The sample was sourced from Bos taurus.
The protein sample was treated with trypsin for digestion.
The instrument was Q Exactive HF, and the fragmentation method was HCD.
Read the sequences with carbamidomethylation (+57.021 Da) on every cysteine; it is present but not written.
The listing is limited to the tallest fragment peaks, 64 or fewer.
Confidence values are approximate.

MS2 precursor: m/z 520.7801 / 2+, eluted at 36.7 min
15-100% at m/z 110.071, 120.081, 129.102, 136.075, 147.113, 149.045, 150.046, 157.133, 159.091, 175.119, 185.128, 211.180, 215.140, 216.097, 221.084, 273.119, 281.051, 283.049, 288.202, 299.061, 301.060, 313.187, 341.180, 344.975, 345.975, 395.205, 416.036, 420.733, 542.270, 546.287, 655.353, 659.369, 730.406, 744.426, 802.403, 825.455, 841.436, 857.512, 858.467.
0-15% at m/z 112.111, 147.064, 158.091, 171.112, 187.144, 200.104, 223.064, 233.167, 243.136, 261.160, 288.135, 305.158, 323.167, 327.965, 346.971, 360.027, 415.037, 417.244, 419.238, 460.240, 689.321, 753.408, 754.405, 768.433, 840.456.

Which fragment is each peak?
{"y1 +R": 175.119, "y3 +YG": 395.205, "y4 +F": 542.270, "y5 +L": 655.353, "y6 +I": 768.433, "y7 +G": 825.455, "b2 +TN": 216.097, "b3 +G": 273.119, "y1-NH3": 158.091, "Imm-F": 120.081, "Imm-Y": 136.075}

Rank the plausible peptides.
TNGILFYGR (confident)

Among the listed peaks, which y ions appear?
y1, y3, y4, y5, y6 and y7.

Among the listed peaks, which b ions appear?
b2 and b3.